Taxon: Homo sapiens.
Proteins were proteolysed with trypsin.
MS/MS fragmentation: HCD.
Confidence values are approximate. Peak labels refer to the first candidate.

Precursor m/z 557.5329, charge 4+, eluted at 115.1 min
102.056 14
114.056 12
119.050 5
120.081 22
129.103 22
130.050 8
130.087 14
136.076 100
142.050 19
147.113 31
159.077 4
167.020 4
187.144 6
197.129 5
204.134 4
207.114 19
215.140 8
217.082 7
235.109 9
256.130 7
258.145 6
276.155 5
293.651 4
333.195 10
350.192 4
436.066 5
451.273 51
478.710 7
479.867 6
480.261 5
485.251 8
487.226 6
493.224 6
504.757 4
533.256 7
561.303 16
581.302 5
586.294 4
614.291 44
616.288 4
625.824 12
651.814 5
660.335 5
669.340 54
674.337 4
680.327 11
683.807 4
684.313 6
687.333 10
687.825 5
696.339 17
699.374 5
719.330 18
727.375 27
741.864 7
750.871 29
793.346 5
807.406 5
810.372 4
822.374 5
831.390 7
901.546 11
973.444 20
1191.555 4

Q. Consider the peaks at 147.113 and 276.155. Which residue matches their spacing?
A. Taking the difference yields 129.042, in agreement with glutamate (E), residue mass 129.043.

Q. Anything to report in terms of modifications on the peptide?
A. No, there is none to report.

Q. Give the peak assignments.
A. 147.113 y1 +K, 276.155 y2 +E, 504.757 y8++, 561.303 y9++ +L, 625.824 y10++ +E, 669.340 y11++ +S, 750.871 y12++ +Y, 485.251 b4, 614.291 b5 +E, 727.375 b6 +L, 674.337 b11++, 129.103 y1-H2O, 130.087 y1-NH3, 258.145 y2-H2O, 660.335 y11-H2O++, 741.864 y12-H2O++, 586.294 a5, 217.082 int SE, 102.056 immonium E, 120.081 immonium F, 136.076 immonium Y

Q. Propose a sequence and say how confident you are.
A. {"ARQEELYSELQARETFEK": "99%"}